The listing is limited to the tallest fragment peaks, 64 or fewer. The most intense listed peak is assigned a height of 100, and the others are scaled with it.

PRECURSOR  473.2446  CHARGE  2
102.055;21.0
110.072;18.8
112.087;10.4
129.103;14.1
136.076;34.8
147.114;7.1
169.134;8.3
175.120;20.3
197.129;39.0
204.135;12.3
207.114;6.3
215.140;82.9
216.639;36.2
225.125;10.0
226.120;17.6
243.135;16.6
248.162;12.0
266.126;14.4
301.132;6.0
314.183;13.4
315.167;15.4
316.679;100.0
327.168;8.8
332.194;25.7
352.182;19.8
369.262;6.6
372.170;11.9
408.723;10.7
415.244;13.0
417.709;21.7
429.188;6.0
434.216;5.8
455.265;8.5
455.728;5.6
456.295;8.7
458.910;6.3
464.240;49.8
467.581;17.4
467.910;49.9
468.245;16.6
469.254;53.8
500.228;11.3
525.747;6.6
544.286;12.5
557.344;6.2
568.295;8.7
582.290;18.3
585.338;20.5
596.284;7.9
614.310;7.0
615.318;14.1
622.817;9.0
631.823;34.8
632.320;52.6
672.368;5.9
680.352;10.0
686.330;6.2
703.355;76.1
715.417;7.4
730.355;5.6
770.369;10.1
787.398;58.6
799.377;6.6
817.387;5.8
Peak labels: 102.055 (a1), 110.072 (Imm-H), 129.103 (y1-H2O), 136.076 (Imm-Y), 147.114 (y1), 204.135 (y2), 215.140 (a2), 225.125 (b2-H2O), 243.135 (b2), 266.126 (int(HQ)), 301.132 (int(YH)), 314.183 (y3-H2O), 315.167 (y3-NH3), 332.194 (y3), 352.182 (y6++), 372.170 (int(AYH)), 408.723 (y7++), 429.188 (int(YHQ)), 464.240 (parent-H2O++), 469.254 (y4), 500.228 (int(AYHQ)), 596.284 (b5-H2O), 632.320 (y5), 686.330 (y6-NH3), 703.355 (y6), 799.377 (b7)
Ranking: {"ELAYHQGK": "almost certain"}
Mods: none
Precursor error: +3.2 ppm
Intensity explained: 48%
Bond coverage: 7 of 7
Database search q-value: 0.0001
Protein match: Peptide chain release factor 2 (prfB, A0A8S0Y1N3)
Location: 23-30
Protein's organism: Acididesulfobacillus acetoxydans

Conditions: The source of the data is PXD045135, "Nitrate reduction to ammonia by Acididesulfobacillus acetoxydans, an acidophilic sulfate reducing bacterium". Sample organism: Acididesulfobacillus acetoxydans. enzyme=trypsin. Fragment spectra were generated by HCD and measured on Orbitrap Exploris 480.